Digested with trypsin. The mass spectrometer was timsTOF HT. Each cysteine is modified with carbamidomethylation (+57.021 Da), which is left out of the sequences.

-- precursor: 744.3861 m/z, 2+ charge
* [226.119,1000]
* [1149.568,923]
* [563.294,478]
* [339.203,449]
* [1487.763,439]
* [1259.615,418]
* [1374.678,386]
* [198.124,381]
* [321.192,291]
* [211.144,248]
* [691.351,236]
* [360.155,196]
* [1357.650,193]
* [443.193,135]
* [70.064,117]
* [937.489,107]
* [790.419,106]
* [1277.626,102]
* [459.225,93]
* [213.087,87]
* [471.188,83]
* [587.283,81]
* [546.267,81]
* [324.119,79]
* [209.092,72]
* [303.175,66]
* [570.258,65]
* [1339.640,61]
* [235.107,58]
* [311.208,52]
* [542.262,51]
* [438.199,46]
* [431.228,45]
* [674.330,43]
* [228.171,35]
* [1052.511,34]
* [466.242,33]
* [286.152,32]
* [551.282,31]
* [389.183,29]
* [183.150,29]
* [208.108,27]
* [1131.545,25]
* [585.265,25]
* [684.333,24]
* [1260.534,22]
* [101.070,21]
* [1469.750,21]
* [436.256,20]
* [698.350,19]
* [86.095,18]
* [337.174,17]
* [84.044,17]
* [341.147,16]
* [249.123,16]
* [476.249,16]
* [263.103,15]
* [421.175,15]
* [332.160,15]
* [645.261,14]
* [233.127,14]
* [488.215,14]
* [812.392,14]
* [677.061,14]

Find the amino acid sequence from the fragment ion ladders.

The precursor, m/z 744.3861 with charge state 2+, has neutral mass 1486.758 Da.

y fragments, read from the C-terminus, starting with one water and one proton (19.018):
y2 303.175: +284.157 = tentatively Q + R, order unknown
y3 466.242: +163.067 = Y
y4 563.294: +97.052 = P
y5 691.351: +128.057 = Q
y6 790.419: +99.068 = V
y7 937.489: +147.070 = F
y8 1052.511: +115.022 = D
y9 1149.568: +97.057 = P
y10 1277.626: +128.058 = Q
y11 1374.678: +97.052 = P
Whole peptide (MH+) minus the last y ion: 113.09 = L/I

Beginning at a proton (1.007), read the b ions from the N-terminus:
b2 211.144: +210.137 = tentatively L/I + P, order unknown
b3 339.203: +128.059 = Q
b4 436.256: +97.053 = P
b5 551.282: +115.026 = D
b6 698.350: +147.068 = F

These singly charged ions give only part of the sequence: LPQPDFVQPY[gap 284.157]. L is written for L/I.

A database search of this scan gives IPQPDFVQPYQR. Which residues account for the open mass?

- QR: calculated 284.160, observed 284.157
Total: 1486.757 Da calculated, 1486.758 Da from the precursor.

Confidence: 0.99
Peak labels: 70.064 -> immonium P, 84.044 -> immonium Q-NH3, 86.095 -> immonium L/I, 101.070 -> immonium Q, 183.150 -> a2, 198.124 -> internal-PQ-CO, 211.144 -> b2, 213.087 -> internal-PD, 226.119 -> internal-PQ, 235.107 -> internal-DF-CO, 263.103 -> internal-DF, 286.152 -> y2-NH3, 303.175 -> y2, 311.208 -> a3, 321.192 -> b3-H2O, 339.203 -> b3, 341.147 -> internal-QPD, 360.155 -> internal-PDF, 389.183 -> internal-QPY, 436.256 -> b4, 438.199 -> internal-PQPD, 459.225 -> internal-PDFV, 466.242 -> y3, 488.215 -> internal-QPDF, 546.267 -> y4-NH3, 551.282 -> b5, 563.294 -> y4, 585.265 -> internal-PQPDF, 587.283 -> internal-PDFVQ, 674.330 -> y5-NH3, 684.333 -> internal-PQPDFV, 691.351 -> y5, 698.350 -> b6, 790.419 -> y6, 937.489 -> y7, 1052.511 -> y8, 1149.568 -> y9, 1259.615 -> y10-H2O, 1277.626 -> y10, 1357.650 -> y11-NH3, 1374.678 -> y11, 1487.763 -> prec